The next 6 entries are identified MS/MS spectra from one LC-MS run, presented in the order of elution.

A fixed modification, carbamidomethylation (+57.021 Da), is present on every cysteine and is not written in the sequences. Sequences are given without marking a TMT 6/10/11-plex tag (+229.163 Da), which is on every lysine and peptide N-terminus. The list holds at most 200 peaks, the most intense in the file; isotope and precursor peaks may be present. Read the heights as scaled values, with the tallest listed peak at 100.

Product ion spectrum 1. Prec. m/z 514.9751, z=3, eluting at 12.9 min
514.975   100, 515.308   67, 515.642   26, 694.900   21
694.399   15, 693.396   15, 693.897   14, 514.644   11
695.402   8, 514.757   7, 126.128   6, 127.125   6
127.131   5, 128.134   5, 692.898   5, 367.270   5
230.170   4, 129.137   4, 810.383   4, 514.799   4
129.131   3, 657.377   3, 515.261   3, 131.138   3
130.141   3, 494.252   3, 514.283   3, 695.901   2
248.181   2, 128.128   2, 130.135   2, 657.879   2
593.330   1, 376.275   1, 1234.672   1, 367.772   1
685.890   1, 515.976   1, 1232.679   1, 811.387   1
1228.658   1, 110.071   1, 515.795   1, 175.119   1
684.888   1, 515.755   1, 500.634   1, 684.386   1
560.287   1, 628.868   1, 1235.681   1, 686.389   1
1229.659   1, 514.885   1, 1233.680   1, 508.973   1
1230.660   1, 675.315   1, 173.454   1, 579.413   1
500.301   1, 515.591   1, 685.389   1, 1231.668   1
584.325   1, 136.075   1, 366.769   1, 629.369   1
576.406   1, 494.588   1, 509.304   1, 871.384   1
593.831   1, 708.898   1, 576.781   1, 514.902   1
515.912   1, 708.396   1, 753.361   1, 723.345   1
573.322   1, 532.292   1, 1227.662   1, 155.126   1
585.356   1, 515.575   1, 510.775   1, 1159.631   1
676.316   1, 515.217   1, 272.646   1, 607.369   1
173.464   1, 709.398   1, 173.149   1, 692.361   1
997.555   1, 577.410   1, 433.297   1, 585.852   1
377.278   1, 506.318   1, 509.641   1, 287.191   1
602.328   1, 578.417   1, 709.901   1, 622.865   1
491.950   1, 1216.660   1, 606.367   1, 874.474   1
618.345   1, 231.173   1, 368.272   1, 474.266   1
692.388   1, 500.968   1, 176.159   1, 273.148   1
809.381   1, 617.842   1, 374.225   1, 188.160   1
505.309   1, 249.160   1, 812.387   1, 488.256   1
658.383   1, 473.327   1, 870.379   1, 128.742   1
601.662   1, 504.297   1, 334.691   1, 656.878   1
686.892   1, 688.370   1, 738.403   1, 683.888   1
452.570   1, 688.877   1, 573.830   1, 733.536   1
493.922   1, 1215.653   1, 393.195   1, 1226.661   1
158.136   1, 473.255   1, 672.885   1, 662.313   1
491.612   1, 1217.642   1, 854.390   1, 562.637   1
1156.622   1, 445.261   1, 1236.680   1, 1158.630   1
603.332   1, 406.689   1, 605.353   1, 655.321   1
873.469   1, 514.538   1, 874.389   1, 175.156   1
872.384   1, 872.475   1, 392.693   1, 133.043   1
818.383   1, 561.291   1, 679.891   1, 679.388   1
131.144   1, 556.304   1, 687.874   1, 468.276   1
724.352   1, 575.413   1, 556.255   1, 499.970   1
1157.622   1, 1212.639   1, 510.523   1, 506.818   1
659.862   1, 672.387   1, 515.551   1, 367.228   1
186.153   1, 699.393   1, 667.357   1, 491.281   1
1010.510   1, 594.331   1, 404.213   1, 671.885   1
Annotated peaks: reporter (126.128), reporter (127.125), reporter (127.131), reporter (128.128), reporter (128.134), reporter (129.131), reporter (129.137), reporter (130.135), reporter (130.141), reporter (131.138), reporter (131.144), imm. Y (136.075), whole tag (230.170), whole tag iso1 (231.173), b1 (287.191), y2 2+ (367.270), y2 2+ iso1 (367.772), y2 2+ iso2 (368.272), b2 (374.225), y1 (376.275), y1 iso1 (377.278), a4 (504.297), y4 2+ (506.318), y4 2+ iso1 (506.818), parent-H2O 3+ (508.973), parent-H2O 3+ iso1 (509.304), parent-H2O 3+ iso2 (509.641), parent 3+ (514.975), parent 3+ iso1 (515.308), b4 (532.292), b7 2+ (584.325), y6 2+ (585.356), y6 2+ iso1 (585.852), y7 2+ (628.868), y7 2+ iso1 (629.369), y2 (733.536), b6 (810.383), b6 iso1 (811.387), b6 iso2 (812.387)
Peptide call: GSGTYDKK
Reliability: 90%
Other candidates: n/a
Mods: only the fixed ones
Monoisotopic mass: 1541.9022 Da
Organism: Homo sapiens

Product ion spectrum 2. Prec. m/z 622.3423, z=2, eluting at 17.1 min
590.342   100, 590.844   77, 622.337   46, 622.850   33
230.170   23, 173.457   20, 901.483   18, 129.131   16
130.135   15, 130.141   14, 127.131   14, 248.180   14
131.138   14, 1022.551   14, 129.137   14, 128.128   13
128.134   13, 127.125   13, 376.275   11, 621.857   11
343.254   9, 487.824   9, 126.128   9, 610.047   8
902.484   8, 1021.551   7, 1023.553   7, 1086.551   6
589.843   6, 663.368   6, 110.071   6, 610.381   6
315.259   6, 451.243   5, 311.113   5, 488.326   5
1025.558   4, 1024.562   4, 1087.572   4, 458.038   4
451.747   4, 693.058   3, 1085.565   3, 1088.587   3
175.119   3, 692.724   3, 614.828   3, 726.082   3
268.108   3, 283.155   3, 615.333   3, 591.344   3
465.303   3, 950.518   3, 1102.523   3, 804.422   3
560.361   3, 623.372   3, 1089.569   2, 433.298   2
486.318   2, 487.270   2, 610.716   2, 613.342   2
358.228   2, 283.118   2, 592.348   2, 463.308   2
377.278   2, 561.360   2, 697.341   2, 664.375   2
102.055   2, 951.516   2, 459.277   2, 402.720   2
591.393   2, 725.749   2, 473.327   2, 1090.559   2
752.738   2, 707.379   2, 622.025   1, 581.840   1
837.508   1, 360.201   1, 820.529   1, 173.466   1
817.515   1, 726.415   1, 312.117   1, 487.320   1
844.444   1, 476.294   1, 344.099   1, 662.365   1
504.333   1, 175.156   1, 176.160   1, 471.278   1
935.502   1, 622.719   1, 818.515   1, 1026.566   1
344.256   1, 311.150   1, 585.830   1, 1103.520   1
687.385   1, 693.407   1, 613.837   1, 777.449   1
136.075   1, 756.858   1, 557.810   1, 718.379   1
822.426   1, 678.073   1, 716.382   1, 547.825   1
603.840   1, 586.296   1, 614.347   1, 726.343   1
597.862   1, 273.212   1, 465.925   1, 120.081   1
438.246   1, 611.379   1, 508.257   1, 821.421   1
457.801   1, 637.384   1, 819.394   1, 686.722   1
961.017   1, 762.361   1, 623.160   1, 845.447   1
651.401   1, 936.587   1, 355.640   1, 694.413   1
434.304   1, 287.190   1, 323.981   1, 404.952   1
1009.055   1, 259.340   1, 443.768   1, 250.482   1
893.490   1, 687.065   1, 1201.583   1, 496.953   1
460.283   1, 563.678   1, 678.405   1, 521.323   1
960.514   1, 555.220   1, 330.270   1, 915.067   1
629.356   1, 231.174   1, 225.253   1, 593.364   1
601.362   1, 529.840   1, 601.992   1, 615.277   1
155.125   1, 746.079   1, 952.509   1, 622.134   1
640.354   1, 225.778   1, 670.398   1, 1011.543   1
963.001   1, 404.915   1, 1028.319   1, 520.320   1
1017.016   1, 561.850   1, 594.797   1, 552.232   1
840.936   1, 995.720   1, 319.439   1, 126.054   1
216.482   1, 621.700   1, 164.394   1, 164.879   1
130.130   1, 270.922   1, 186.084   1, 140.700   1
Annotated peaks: imm. E (102.055), imm. F (120.081), reporter (126.128), reporter (127.125), reporter (127.131), reporter (128.128), reporter (128.134), reporter (129.131), reporter (129.137), reporter (130.130), reporter (130.135), reporter (130.141), reporter (131.138), whole tag (230.170), whole tag iso1 (231.174), b1 (287.190), b2 (358.228), y1 (376.275), y1 iso1 (377.278), a3 (459.277), a3 iso1 (460.283), y2 (463.308), b3 (487.270), parent-CH4SO 2+ (590.342), parent-CH4SO 2+ iso1 (590.844), parent-CH4SO 2+ iso2 (591.344), y3 (610.381), y3 iso1 (611.379), parent 2+ (622.337), y6-CH4SO (893.490)
Peptide call: GAEM(ox)FSK
Reliability: 90%
Other candidates: n/a
Mods: oxidation on M4
Monoisotopic mass: 1242.6684 Da
Organism: Homo sapiens

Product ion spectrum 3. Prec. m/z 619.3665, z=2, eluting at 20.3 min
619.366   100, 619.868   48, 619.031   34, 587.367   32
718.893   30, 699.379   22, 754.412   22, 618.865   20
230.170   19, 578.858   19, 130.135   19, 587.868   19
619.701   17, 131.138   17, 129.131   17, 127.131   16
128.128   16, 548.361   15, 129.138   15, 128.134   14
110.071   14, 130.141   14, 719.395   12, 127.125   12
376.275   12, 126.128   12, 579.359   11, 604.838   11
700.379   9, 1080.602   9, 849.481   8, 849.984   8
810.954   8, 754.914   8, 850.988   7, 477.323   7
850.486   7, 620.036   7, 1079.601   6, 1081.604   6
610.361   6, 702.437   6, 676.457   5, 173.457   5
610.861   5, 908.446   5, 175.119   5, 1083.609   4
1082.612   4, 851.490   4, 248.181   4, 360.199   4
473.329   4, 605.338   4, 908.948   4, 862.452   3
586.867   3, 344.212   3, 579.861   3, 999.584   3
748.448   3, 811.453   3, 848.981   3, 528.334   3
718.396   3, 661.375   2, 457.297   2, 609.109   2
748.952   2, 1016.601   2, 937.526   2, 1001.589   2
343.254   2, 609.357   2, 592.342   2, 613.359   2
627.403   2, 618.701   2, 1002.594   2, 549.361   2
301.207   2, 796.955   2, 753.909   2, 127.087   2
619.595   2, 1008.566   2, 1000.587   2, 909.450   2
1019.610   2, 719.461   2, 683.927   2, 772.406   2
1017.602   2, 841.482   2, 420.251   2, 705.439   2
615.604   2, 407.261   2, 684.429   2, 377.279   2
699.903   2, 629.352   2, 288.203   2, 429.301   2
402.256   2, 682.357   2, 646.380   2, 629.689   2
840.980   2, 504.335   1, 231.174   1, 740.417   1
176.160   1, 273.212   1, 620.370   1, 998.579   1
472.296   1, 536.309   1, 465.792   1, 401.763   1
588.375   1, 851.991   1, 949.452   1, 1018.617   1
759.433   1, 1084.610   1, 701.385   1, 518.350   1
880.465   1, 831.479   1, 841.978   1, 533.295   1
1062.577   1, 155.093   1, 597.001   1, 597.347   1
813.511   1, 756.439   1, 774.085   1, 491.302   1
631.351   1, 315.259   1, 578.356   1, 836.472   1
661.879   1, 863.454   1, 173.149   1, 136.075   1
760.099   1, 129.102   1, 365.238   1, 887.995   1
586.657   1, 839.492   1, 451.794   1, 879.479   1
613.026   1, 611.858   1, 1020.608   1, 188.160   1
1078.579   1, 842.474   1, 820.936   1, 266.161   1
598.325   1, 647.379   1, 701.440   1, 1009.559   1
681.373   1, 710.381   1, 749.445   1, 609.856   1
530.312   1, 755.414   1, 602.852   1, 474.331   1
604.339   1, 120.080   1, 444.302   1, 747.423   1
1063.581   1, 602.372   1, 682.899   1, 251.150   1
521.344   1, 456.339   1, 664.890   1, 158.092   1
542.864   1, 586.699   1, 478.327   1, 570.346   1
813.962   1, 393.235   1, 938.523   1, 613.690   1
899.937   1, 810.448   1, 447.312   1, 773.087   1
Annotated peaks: reporter (126.128), reporter (127.125), reporter (127.131), reporter (128.128), reporter (128.134), reporter (129.131), reporter (129.138), reporter (130.135), reporter (130.141), reporter (131.138), whole tag (230.170), whole tag iso1 (231.174), a1 (273.212), b1 (301.207), y4-H2O 2+ (344.212), y1 (376.275), y1 iso1 (377.279), b2 (402.256), y2 (491.302), b3 (533.295), y3 (592.342), parent-H2O 2+ (610.361), parent-H2O 2+ iso1 (610.861), parent 2+ (619.366), parent 2+ iso1 (619.868), parent 2+ iso2 (620.370), b4 (646.380), b4 iso1 (647.379), y4 (705.439), b5 (747.423), y5 (836.472), b6 (862.452), b6 iso1 (863.454), y6 (937.526), y6 iso1 (938.523)
Peptide call: ATMLTDK
Reliability: 90%
Other candidates: n/a
Mods: only the fixed ones
Monoisotopic mass: 1236.7154 Da
Organism: Homo sapiens
Apparently also in the isolation window: NIAVGKDPLEGQR (3+, m/z 619.03): y1 (175.119), y3 (360.199), b2 (457.297), b3 (528.334), b4 (627.403), y6 (699.379)

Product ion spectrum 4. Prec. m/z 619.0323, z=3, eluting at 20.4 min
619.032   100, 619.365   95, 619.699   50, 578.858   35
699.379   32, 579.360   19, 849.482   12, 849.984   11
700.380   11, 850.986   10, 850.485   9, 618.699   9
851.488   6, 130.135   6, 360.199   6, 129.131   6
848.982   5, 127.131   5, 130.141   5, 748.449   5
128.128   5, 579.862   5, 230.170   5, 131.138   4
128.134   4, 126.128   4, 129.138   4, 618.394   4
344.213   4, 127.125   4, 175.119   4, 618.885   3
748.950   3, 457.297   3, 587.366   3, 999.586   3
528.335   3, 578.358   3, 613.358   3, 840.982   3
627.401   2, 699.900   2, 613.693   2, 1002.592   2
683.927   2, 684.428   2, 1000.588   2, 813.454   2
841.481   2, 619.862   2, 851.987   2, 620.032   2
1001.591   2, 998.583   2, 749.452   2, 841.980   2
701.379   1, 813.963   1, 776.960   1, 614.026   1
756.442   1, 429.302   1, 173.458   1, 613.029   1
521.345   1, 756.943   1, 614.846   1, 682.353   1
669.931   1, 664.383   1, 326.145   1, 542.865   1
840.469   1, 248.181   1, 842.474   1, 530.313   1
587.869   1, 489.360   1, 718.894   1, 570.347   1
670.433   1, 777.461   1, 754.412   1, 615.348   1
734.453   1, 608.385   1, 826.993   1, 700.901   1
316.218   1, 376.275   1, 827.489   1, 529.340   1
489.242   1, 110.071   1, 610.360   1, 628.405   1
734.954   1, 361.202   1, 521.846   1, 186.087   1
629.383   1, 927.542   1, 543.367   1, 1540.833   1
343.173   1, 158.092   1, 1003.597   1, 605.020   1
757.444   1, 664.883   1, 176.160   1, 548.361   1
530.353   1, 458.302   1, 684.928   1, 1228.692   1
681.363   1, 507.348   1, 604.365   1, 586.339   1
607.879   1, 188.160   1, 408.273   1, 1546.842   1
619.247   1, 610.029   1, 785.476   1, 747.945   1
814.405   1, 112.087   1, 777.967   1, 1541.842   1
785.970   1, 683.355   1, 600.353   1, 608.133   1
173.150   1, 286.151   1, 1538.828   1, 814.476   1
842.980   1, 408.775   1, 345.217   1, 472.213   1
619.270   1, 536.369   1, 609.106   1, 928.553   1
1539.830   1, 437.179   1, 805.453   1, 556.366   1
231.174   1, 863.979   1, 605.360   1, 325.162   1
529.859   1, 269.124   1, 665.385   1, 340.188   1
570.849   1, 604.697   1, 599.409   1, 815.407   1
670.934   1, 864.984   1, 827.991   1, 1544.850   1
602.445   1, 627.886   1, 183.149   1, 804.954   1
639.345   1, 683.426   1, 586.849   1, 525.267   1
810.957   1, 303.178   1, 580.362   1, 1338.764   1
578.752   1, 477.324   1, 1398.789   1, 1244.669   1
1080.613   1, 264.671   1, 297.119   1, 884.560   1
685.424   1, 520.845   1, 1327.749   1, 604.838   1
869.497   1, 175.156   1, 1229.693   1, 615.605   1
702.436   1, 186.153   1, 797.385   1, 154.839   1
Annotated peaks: imm. R-NH3 (112.087), reporter (126.128), reporter (127.125), reporter (127.131), reporter (128.128), reporter (128.134), reporter (129.131), reporter (129.138), reporter (130.135), reporter (130.141), reporter (131.138), y1-NH3 (158.092), y1 (175.119), internal GQ (186.087), whole tag (230.170), whole tag iso1 (231.174), y2-NH3 (286.151), y2 (303.178), a1 (316.218), internal PLE (340.188), y3-NH3 (343.173), b1 (344.213), b1 iso1 (345.217), y3 (360.199), y3 iso1 (361.202), a2 (429.302), b2 (457.297), b2 iso1 (458.302), y4-NH3 (472.213), y4 (489.242), b6 2+ (521.345), b6 2+ iso1 (521.846), internal PLEGQ (525.267), b3 (528.335), b3 iso1 (529.340), internal GKD (530.313), b7-NH3 2+ (570.347), b7-NH3 2+ iso1 (570.849), b7 2+ (578.858), b7 2+ iso1 (579.360), b7 2+ iso2 (579.862), b7 2+ iso3 (580.362), y8 2+ (586.339), a4 (599.409), parent-H2O 3+ (613.029), parent-NH3 3+ (613.358), parent-NH3 3+ iso1 (613.693), parent-NH3 3+ iso2 (614.026), y9 2+ (614.846), y9 2+ iso1 (615.348), parent 3+ (619.032), parent 3+ iso1 (619.365), parent 3+ iso2 (619.699), parent 3+ iso3 (620.032), b4 (627.401), b4 iso1 (628.405), internal VGKD (629.383), y10 2+ (664.383), y10 2+ iso1 (664.883), y10 2+ iso2 (665.385), y6-H2O (681.363), y6-NH3 (682.353), y6-NH3 iso1 (683.355), internal KDPL (683.426), b9 2+ (683.927), b9 2+ iso1 (684.428), b9 2+ iso2 (684.928), y6 (699.379), y11 2+ (699.900), y6 iso1 (700.380), y6 iso2 (701.379), b10 2+ (748.449), b10 2+ iso1 (748.950), b10 2+ iso2 (749.452), y12 2+ (756.442), y12 2+ iso1 (756.943), y12 2+ iso2 (757.444), b11 2+ (776.960), b11 2+ iso1 (777.461), b11 2+ iso2 (777.967), y7-NH3 (797.385), y7 (814.405), y7 iso1 (815.407), b12 2+ (840.982), b12 2+ iso1 (841.481), b12 2+ iso2 (841.980), y9 (1228.692), y9 iso1 (1229.693), y10 (1327.749), y11 (1398.789)
Peptide call: NIAVGKDPLEGQR
Reliability: 99%
Other candidates: n/a
Mods: only the fixed ones
Monoisotopic mass: 1854.0729 Da
Organism: Homo sapiens

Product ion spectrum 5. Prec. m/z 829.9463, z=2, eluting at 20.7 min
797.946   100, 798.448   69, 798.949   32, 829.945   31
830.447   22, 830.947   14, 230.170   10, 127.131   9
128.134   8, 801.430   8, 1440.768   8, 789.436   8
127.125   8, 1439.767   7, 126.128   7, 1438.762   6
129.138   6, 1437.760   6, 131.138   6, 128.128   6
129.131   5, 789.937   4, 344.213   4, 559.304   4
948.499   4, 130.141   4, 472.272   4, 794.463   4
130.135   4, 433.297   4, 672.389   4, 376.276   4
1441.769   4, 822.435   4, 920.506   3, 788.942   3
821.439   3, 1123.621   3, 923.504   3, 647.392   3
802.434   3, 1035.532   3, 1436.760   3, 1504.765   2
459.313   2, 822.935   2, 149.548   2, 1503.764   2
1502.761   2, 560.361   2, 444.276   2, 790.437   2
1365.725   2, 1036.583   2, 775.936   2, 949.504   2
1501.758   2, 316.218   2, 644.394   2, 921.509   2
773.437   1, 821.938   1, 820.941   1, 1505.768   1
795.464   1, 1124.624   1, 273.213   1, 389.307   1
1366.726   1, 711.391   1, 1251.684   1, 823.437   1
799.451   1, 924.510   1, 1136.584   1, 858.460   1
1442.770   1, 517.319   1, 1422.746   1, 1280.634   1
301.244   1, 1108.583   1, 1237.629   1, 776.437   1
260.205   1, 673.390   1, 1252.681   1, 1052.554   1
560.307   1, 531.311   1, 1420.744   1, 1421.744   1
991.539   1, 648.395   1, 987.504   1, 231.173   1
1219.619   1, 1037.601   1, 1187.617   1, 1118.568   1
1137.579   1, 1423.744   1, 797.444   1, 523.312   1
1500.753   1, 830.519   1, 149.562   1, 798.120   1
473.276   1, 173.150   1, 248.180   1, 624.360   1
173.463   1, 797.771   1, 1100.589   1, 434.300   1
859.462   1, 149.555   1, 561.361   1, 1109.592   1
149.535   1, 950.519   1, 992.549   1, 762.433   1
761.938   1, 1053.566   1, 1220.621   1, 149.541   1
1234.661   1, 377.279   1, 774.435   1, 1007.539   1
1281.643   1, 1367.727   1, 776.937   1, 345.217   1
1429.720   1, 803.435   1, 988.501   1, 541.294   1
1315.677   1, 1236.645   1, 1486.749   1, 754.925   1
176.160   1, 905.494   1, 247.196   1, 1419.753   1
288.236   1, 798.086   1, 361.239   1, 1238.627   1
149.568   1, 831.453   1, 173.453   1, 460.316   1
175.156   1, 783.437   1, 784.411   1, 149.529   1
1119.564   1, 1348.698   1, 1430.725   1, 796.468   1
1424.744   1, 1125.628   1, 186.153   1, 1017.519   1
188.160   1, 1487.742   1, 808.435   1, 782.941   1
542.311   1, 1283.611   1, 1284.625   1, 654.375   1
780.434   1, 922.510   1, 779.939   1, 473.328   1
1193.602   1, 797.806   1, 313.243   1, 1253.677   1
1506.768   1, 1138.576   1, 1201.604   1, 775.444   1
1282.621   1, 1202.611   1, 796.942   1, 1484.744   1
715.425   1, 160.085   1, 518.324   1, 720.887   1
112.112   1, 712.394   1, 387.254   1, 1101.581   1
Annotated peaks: reporter (126.128), reporter (127.125), reporter (127.131), reporter (128.128), reporter (128.134), reporter (129.131), reporter (129.138), reporter (130.135), reporter (130.141), reporter (131.138), whole tag (230.170), whole tag iso1 (231.173), a1 (316.218), b1 (344.213), b1 iso1 (345.217), y1 (376.276), y1 iso1 (377.279), a2 (444.276), y2-CH4SO (459.313), y2-CH4SO iso1 (460.316), b2 (472.272), b2 iso1 (473.276), y2 (523.312), a3 (531.311), b3-H2O (541.294), b3 (559.304), b3 iso1 (560.307), y3-CH4SO (560.361), y3-CH4SO iso1 (561.361), y3 (624.360), a4 (644.394), y4-CH4SO (647.392), y4-CH4SO iso1 (648.395), b4-H2O (654.375), b4 (672.389), b4 iso1 (673.390), y4 (711.391), y4 iso1 (712.394), a5 (773.437), a5 iso1 (774.435), a5 iso2 (775.444), b5-NH3 (784.411), y5-CH4SO (794.463), y5-CH4SO iso1 (795.464), y5-CH4SO iso2 (796.468), parent-CH4SO 2+ (797.946), parent-CH4SO 2+ iso1 (798.448), parent-CH4SO 2+ iso2 (798.949), parent-CH4SO 2+ iso3 (799.451), b5 (801.430), b5 iso1 (802.434), b5 iso2 (803.435), parent-H2O 2+ (820.941), parent-NH3 2+ (821.439), parent-NH3 2+ iso1 (821.938), parent 2+ (829.945), parent 2+ iso1 (830.447), parent 2+ iso2 (830.947), parent 2+ iso3 (831.453), y5 (858.460), y5 iso1 (859.462), a6 (920.506), a6 iso1 (921.509), a6 iso2 (922.510), y6-CH4SO (923.504), y6-CH4SO iso1 (924.510), b6 (948.499), b6 iso1 (949.504), y6 (987.504), y6 iso1 (988.501), a7 (1007.539), b7-H2O (1017.519), b7 (1035.532), y7-CH4SO (1036.583), y7 (1100.589), a8 (1108.583), a8 iso1 (1109.592), b8-H2O (1118.568), b8-H2O iso1 (1119.564), y8-CH4SO (1123.621), y8-CH4SO iso1 (1124.624), y8-CH4SO iso2 (1125.628), b8 (1136.584), b8 iso1 (1137.579), b8 iso2 (1138.576), y8 (1187.617), b9-CH4SO (1219.619), b9-CH4SO iso1 (1220.621), y9-CH4SO (1251.684), y9-CH4SO iso1 (1252.681), y9-CH4SO iso2 (1253.677), b9 (1283.611), b9 iso1 (1284.625), y9 (1315.677)
Peptide call: NQSLEFSTM(ox)K
Reliability: 99%
Other candidates: n/a
Mods: oxidation on M9
Monoisotopic mass: 1657.8751 Da
Organism: Homo sapiens

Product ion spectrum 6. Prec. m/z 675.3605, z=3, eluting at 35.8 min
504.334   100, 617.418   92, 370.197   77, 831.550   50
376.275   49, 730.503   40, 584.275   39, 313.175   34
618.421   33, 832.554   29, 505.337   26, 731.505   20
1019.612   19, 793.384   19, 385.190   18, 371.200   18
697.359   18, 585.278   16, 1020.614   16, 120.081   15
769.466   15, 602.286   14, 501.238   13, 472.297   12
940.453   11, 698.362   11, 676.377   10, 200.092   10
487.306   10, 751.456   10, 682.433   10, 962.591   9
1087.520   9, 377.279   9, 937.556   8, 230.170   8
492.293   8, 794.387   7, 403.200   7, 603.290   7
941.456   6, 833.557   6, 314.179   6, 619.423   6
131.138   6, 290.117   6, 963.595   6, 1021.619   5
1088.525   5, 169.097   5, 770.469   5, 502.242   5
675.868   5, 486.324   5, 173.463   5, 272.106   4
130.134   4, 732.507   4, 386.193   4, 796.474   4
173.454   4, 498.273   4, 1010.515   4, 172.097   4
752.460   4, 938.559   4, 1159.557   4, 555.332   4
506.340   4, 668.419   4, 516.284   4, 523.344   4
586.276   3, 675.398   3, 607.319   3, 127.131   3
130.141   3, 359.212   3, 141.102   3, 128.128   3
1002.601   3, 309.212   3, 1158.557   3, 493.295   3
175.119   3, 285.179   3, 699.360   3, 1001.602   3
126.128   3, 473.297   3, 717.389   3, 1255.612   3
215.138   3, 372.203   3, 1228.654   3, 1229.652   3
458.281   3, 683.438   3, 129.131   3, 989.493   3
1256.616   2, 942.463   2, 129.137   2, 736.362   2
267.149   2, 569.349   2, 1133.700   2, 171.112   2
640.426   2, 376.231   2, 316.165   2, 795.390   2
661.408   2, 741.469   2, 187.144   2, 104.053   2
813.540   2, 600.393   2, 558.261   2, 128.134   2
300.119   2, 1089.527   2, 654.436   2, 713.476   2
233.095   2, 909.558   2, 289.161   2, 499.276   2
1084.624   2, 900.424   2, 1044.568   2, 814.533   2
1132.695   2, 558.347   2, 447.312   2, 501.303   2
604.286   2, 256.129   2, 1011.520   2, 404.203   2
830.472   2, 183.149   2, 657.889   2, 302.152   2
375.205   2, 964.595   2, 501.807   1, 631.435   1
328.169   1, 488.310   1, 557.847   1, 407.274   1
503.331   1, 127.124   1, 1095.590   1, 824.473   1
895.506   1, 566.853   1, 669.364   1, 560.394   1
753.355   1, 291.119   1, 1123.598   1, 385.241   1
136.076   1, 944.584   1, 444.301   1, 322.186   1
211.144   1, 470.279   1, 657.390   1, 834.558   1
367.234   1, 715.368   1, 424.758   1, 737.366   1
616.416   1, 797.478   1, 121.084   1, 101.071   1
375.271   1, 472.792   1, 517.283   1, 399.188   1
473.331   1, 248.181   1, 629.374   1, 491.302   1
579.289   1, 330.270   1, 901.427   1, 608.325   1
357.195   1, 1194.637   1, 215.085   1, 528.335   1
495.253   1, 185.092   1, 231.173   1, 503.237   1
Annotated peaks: imm. F (120.081), imm. F iso1 (121.084), reporter (126.128), reporter (127.124), reporter (127.131), reporter (128.128), reporter (128.134), reporter (129.131), reporter (129.137), reporter (130.134), reporter (130.141), reporter (131.138), y1 (175.119), whole tag (230.170), whole tag iso1 (231.173), y2 (322.186), b1 (359.212), a2 (444.301), b2 (472.297), b2 iso1 (473.297), y4 (492.293), y4 iso1 (493.295), b3 (569.349), y5 (607.319), y5 iso1 (608.325), a4 (654.436), parent-H2O 3+ (669.364), b4 (682.433), b4 iso1 (683.438), y6 (736.362), y6 iso1 (737.366), a5 (741.469), b5-H2O (751.456), b5-H2O iso1 (752.460), b5 (769.466), b5 iso1 (770.469), y7 (793.384), y7 iso1 (794.387), y7 iso2 (795.390), a7 (909.558), b7 (937.556), b7 iso1 (938.559), y8 (940.453), y8 iso1 (941.456), y8 iso2 (942.463), b8 (1084.624), y9 (1087.520), y9 iso1 (1088.525), y9 iso2 (1089.527), y10 (1158.557), y10 iso1 (1159.557), y11 (1255.612), y11 iso1 (1256.616)
Peptide call: ELPLSPAFFGEDGIFR
Reliability: 99%
Other candidates: n/a
Mods: only the fixed ones
Monoisotopic mass: 2023.0618 Da
Organism: Homo sapiens

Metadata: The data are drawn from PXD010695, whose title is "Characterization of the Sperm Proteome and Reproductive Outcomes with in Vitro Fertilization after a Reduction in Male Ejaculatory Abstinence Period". The sample originates from Homo sapiens. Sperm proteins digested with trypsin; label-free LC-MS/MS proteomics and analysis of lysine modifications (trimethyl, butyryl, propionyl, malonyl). Sample details: material: sperm from semen; clinical group: normal. Cleavage enzyme: trypsin. Fragmentation by HCD; spectra measured on Orbitrap Fusion.